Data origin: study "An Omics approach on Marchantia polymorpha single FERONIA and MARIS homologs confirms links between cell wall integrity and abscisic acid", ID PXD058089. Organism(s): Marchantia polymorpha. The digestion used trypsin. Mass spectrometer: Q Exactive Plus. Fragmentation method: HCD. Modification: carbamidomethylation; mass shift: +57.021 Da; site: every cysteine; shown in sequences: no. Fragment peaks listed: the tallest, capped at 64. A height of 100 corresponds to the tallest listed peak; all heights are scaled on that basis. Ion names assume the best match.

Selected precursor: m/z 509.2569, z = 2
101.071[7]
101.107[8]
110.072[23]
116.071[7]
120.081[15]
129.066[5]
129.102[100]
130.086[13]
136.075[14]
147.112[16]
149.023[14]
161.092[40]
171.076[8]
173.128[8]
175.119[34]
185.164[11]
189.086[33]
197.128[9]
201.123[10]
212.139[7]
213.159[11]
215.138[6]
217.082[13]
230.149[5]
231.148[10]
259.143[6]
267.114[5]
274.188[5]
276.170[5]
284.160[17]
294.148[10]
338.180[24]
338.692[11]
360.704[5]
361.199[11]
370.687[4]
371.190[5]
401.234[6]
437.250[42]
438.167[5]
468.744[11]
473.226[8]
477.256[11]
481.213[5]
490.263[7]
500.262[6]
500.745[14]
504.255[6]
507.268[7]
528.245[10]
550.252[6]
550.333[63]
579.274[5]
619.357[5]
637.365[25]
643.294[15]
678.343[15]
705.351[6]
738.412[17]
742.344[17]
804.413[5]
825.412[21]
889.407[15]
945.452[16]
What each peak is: 129.102 (y1-H2O) | 825.412 (y7-CH4SO) | 742.344 (y6) | 147.112 (y1) | 889.407 (y7) | 678.343 (y6-CH4SO) | 120.081 (Imm-F) | 136.075 (Imm-Y) | 500.745 (p-NH3^2+) | 130.086 (y1-NH3) | 477.256 (p-CH4SO^2+) | 294.148 (y2) | 528.245 (y4) | 101.107 (a1) | 490.263 (b4) | 259.143 (b2-NH3) | 579.274 (y5-CH4SO) | 276.170 (b2) | 230.149 (y2-CH4SO)
Peptide call: KFVDYAM(+15.99)K (99%)
Modified residues: oxidation on M7; Precursor error: -0.8 ppm; Intensity explained: 34%; Backbone bonds with an ion: 5 of 7